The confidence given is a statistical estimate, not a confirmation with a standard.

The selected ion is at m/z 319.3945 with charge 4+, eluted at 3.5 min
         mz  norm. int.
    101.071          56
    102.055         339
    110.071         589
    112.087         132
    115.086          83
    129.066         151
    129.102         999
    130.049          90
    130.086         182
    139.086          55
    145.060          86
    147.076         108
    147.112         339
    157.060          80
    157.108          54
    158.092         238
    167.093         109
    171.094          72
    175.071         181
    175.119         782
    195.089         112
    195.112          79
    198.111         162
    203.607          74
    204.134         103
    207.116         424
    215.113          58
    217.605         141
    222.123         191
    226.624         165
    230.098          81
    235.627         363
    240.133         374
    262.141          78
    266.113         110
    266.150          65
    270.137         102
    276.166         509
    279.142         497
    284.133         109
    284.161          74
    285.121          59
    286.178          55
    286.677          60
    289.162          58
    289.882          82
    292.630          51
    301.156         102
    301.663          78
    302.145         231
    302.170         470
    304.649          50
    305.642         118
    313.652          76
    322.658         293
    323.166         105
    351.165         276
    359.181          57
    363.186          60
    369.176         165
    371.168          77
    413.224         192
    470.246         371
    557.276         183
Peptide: EKEEDSSGHTR
Confidence in the match: very strong, 99%
Competing matches: n/a
PTMs: none
Mass error: -3.6 ppm
Bond coverage: 6 of 10
Organism: Homo sapiens
Precursor neutral mass: 1273.549 Da
Order not fixed by the main ion series: E1-D5
Labelled peaks: 102.06 a(1); 110.07 immonium H; 112.09 immonium R-17; 145.06 int SG; 147.08 int SS-28; 157.06 int SS-18; 157.11 y(1)-18; 158.09 y(1)-17; 167.09 int GH-28; 175.07 int SS; 175.12 y(1); 195.09 int GH; 198.11 y(3)-18^2; 207.12 y(3)^2; 226.62 y(4)-18^2; 235.63 y(4)^2; 240.13 b(2)-18; 270.14 y(5)-18^2; 276.17 y(2); 279.14 y(5)^2; 313.65 y(6)-18^2; 322.66 y(6)^2; 369.18 b(3)-18; 371.17 y(7)-18^2; 413.22 y(3); 470.25 y(4); 557.28 y(5)

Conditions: The sample comes from Homo sapiens. The sample: material: cell line; strain: TYKNUCP. The peptides come from proteins digested with trypsin. Fragmentation | HCD.